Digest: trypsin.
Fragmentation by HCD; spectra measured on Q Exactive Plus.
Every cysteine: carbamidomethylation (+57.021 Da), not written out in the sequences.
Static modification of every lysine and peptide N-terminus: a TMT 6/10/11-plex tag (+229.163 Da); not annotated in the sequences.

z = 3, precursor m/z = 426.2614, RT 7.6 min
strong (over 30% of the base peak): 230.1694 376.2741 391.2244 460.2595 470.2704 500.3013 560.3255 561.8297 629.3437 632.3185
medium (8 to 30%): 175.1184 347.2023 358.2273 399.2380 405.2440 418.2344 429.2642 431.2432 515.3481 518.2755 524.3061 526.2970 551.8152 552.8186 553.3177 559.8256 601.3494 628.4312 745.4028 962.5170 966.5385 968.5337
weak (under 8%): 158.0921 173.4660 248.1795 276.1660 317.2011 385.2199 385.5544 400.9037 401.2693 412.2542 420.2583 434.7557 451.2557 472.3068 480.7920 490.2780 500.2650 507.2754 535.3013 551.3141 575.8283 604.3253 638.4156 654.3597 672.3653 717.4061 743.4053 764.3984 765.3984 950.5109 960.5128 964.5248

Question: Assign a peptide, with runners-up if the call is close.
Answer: SNSNLRK
Confidence: confident

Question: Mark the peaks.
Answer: tag ion 230.1694, y1 376.2741, b4 632.3185, y2-NH3 515.3481, b3 518.2755, b2 431.2432, b5 745.4028, y3-NH3 628.4312, precursor-H2O+++ 420.2583, y6++ 480.7920, a3 490.2780, b1 317.2011, b6++ 451.2557, a4 604.3253, a5 717.4061, b3-H2O 500.2650

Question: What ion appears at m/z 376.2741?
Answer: Ion: y1. m/z: 376.2741. Corresponds to the last residue (K), charge 1+.